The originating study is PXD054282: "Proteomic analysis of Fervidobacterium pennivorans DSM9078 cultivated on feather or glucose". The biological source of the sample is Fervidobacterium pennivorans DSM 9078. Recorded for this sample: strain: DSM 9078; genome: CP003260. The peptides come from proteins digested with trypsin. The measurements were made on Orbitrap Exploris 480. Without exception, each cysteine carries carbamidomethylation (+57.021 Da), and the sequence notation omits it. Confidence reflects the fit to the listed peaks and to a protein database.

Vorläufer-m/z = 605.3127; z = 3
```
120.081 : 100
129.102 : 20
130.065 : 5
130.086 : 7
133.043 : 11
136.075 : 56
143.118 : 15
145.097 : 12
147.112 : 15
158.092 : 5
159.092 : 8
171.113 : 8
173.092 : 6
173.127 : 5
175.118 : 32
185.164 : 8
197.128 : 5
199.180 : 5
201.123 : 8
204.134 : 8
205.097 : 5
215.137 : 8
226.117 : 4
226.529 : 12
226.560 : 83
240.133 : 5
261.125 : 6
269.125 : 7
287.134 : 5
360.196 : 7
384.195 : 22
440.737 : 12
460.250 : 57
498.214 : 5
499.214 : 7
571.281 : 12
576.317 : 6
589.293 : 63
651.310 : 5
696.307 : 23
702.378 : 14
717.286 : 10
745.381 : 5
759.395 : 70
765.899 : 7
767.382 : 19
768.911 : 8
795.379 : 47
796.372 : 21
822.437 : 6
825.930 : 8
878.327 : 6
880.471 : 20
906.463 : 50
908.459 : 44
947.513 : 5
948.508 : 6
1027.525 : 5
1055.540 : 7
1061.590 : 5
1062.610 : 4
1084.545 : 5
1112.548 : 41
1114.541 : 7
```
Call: YNFRDVIFGIEGVER [almost certain]
Theoretical neutral mass: 1812.9159 Da | Bond coverage: 10 of 14 | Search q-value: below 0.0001 | Protein match: DUF2520 domain-containing protein (Ferpe_1613, H9UDS9) | Protein's organism: Fervidobacterium pennivorans | Observed mass: 1812.916 Da | Order not shown by the fragments: F3-D5, G12-E14
Ion assignments:
mz,ion
120.081,immonium F
759.395,y7
589.293,y5
460.250,y4
136.075,immonium Y
906.463,y8
795.379,b6
908.459,b7
1112.548,b9
175.118,y1
696.307,b5
880.471,a7
767.382,a6
143.118,int. GI-CO
702.378,y6
571.281,y5-H2O
768.911,y13++
825.930,y14++
171.113,int. GI
205.097,int. FG
287.134,y2-NH3
158.092,y1-NH3